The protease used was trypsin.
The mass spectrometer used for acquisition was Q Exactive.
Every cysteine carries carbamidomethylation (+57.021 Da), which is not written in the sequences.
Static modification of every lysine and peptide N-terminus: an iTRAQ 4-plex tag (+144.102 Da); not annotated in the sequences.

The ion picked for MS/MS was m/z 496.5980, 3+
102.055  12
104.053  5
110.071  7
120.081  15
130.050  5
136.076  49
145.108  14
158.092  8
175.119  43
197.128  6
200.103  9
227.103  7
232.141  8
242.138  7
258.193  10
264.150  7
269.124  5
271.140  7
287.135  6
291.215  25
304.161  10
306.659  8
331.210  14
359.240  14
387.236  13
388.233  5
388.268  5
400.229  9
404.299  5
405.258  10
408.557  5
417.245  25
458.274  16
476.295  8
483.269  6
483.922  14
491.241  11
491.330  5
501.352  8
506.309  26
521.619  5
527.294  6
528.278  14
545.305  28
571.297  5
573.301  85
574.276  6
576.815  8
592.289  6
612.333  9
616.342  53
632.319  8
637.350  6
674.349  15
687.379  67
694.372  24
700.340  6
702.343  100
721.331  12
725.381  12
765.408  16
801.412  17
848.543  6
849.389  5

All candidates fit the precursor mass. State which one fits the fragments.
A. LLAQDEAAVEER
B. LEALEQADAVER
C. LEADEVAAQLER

Selected: C, LEADEVAAQLER.

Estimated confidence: 99%
Assigned peaks: 175.119 [y1], 304.161 [y2], 417.245 [y3], 545.305 [y4], 616.342 [y5], 687.379 [y6], 258.193 [b1], 387.236 [b2], 458.274 [b3], 573.301 [b4], 702.343 [b5], 801.412 [b6], 158.092 [y1-NH3], 287.135 [y2-NH3], 527.294 [y4-H2O], 528.278 [y4-NH3], 264.150 [y4-H2O(2+)], 359.240 [a2], 674.349 [a5], 200.103 [internal AQ], 271.140 [internal AAQ], 102.055 [imm E], 145.108 [whole tag]